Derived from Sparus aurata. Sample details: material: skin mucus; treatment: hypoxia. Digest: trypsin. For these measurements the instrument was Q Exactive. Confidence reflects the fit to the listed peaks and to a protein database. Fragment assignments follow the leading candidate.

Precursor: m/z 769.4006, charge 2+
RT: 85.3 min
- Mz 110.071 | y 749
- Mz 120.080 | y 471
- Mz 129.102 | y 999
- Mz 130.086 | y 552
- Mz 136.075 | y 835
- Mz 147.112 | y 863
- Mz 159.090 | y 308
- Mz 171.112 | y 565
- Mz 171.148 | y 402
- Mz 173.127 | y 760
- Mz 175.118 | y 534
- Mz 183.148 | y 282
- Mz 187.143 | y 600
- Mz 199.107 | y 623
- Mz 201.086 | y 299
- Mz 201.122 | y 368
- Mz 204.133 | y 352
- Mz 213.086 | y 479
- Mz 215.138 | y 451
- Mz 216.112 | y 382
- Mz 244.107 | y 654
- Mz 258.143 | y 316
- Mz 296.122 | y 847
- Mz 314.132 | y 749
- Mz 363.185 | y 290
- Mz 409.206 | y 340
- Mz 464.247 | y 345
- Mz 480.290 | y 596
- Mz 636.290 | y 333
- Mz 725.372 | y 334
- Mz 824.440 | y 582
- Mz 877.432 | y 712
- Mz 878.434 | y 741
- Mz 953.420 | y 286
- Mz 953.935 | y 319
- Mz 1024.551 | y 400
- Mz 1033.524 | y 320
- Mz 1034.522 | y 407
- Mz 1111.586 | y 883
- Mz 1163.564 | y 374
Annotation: 110.071 immonium H, 129.102 y1-H2O+, 130.086 y1-NH3+, 147.112 y1+, 213.086 b2+, 296.122 b3-H2O+, 314.132 b3+, 409.206 b4-H2O+, 480.290 y4+, 725.372 y6+, 824.440 y7+, 1024.551 y9+, 1111.586 y10+
Suggested sequence: DPTLSSIVMNPHVK
Match probability: 90%
Modifications: none
Molecular formula: C67H112N18O21S
Theoretical neutral mass: 1536.7970 Da
Matched intensity: 40%
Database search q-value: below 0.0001
Precursor neutral mass: 1536.787 Da